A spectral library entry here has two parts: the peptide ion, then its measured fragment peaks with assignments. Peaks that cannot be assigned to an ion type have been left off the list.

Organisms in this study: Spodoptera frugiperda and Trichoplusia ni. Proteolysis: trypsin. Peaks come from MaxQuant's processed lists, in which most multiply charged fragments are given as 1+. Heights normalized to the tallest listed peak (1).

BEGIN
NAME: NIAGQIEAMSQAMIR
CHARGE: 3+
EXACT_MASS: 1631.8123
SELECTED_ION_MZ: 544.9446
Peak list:
175.119 (0.105) <y1>
186.087 (0.034) <internal GQ>
200.140 (0.502) <a2>
215.139 (0.024) <internal IE-CO>
216.097 (0.074) <internal SQ>
228.134 (0.216) <b2>
243.134 (0.018) <internal IE>
257.124 (0.198) <internal AGQ>
288.205 (0.072) <y2>
299.171 (0.129) <b3>
314.172 (0.020) <internal IEA>
370.209 (0.038) <internal IAGQ>
409.701 (0.024) <y7-H2O 2+>
419.244 (0.157) <y3>
467.225 (0.023) <b5-NH3>
473.250 (0.022) <y4-NH3>
484.249 (0.129) <b5>
490.280 (0.376) <y4>
580.314 (0.034) <b6-NH3>
597.336 (0.109) <b6>
601.312 (0.091) <y5-NH3>
618.341 (0.261) <y5>
688.346 (0.070) <y6-NH3>
705.373 (1.000) <y6>
726.382 (0.110) <b7>
780.385 (0.035) <b8-NH3>
797.413 (0.082) <b8>
818.401 (0.033) <y7-H2O>
836.409 (0.436) <y7>
907.451 (0.626) <y8>
1018.471 (0.038) <y9-H2O>
1036.491 (0.378) <y9>
1149.575 (0.082) <y10>
END
P(correct): 0.99

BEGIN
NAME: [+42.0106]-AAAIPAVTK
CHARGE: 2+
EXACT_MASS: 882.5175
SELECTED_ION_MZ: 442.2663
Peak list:
129.102 (0.055) <y1-H2O>
130.087 (0.018) <y1-NH3>
141.102 (0.022) <internal PA-CO>
143.081 (0.025) <internal AA>
147.112 (0.064) <y1>
157.096 (0.024) <a2>
169.097 (0.148) <internal PA>
185.092 (0.505) <b2>
211.144 (0.016) <internal IP>
228.134 (0.078) <a3>
230.149 (0.020) <y2-H2O>
248.161 (0.172) <y2>
256.130 (0.404) <b3>
258.163 (0.073) <y5 2+>
268.166 (0.144) <internal PAV>
282.182 (0.016) <internal AIP>
347.229 (0.087) <y3>
351.202 (0.048) <b4-H2O>
369.213 (0.086) <b4>
418.267 (0.077) <y4>
497.311 (0.029) <y5-H2O>
515.319 (1.000) <y5>
628.404 (0.270) <y6>
699.440 (0.136) <y7>
770.473 (0.027) <y8>
END
P(correct): 0.99

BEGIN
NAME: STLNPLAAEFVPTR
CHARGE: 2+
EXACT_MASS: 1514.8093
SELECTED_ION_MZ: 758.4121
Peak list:
143.081 (0.011) <internal AA>
161.092 (0.017) <a2>
171.076 (0.030) <b2-H2O>
175.119 (0.012) <y1>
183.149 (0.045) <internal PL-CO>
189.087 (0.056) <b2>
211.144 (0.033) <internal PL>
212.102 (0.011) <internal NP>
228.135 (0.051) <internal LN>
282.182 (0.028) <internal PLA>
284.161 (0.107) <b3-H2O>
302.172 (0.013) <b3>
325.189 (0.027) <internal LNP>
356.195 (0.029) <y3-NH3>
373.220 (0.109) <y3>
396.226 (0.012) <internal NPLA>
398.208 (0.010) <b4-H2O>
416.216 (0.027) <b4>
472.288 (0.042) <y4>
496.241 (0.029) <b5-NH3>
619.354 (0.085) <y5>
626.353 (0.010) <b6>
730.394 (0.010) <y6-H2O>
748.399 (0.112) <y6>
819.439 (0.315) <y7>
890.473 (0.342) <y8>
1003.555 (0.119) <y9>
1100.611 (1.000) <y10>
1214.653 (0.155) <y11>
1327.727 (0.015) <y12>
END
P(correct): 0.99

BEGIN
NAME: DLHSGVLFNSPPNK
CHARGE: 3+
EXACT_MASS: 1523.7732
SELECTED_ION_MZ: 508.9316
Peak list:
120.081 (0.556) <imm F>
129.103 (0.037) <y1-H2O>
130.087 (0.015) <y1-NH3>
147.113 (0.033) <y1>
157.097 (0.038) <internal GV>
167.082 (0.013) <internal SP-H2O>
174.088 (0.020) <internal NS-CO>
185.092 (0.032) <internal SP>
201.123 (0.021) <a2>
202.083 (0.031) <internal NS>
212.103 (0.022) <internal PN>
225.099 (0.022) <internal HS>
228.134 (0.036) <y4 2+>
244.129 (0.020) <y2-NH3>
261.156 (0.062) <y2>
262.119 (0.088) <internal FN>
262.645 (0.026) <y5-H2O 2+>
299.135 (0.014) <internal NSP>
309.155 (0.031) <internal PPN>
340.198 (0.018) <y3-H2O>
341.181 (0.023) <y3-NH3>
349.149 (0.021) <internal FNS>
358.209 (0.223) <y3>
366.178 (0.169) <b3>
381.189 (0.045) <internal HSGV>
396.190 (0.014) <internal NSPP>
437.251 (0.047) <y4-H2O>
438.235 (0.051) <y4-NH3>
453.211 (0.075) <b4>
455.262 (0.816) <y4>
492.219 (0.105) <b5-H2O>
524.285 (0.055) <y5-H2O>
542.294 (0.343) <y5>
581.305 (0.280) <a6>
591.289 (0.075) <b6-H2O>
609.300 (1.000) <b6>
638.324 (0.075) <y6-H2O>
639.313 (0.188) <y6-NH3>
656.337 (0.424) <y6>
694.391 (0.169) <a7>
704.372 (0.087) <b7-H2O>
722.384 (0.721) <b7>
785.392 (0.019) <y7-H2O>
786.380 (0.189) <y7-NH3>
803.405 (0.230) <y7>
841.457 (0.061) <a8>
851.436 (0.013) <b8-H2O>
869.450 (0.158) <b8>
983.497 (0.055) <b9>
1052.513 (0.011) <b10-H2O>
1070.529 (0.026) <b10>
1167.589 (0.030) <b11>
END
P(correct): 0.99